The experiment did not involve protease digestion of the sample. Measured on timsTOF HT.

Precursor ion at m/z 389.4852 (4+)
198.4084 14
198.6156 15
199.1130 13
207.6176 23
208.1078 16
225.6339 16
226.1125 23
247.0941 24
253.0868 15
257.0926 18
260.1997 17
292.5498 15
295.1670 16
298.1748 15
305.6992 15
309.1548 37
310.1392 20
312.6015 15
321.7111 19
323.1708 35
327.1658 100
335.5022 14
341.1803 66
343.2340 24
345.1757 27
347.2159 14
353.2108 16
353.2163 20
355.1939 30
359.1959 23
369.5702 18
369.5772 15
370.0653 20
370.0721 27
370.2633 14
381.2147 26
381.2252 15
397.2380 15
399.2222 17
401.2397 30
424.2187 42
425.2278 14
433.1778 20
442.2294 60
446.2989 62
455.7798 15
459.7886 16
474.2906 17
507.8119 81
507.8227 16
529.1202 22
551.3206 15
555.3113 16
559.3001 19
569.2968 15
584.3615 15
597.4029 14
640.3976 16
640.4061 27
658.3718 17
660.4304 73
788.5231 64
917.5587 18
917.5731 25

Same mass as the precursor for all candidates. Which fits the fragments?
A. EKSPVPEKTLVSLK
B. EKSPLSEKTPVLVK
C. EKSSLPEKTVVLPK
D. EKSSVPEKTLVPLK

Answer: A

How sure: very strong, 99%
Peaks accounted for: 327.1658 (b3-H2O), 507.8119 (y9 2+), 660.4304 (y6), 788.5231 (y7), 446.2989 (y4), 442.2294 (b4), 424.2187 (b4-H2O), 401.2397 (int(TLVS)), 345.1757 (b3), 381.2147 (int(SPVP)), 917.5731 (y8), 343.2340 (int(KTL)), 321.7111 (y6-H2O 2+), 260.1997 (y2), 555.3113 (b10 2+), 551.3206 (int(PVPEK))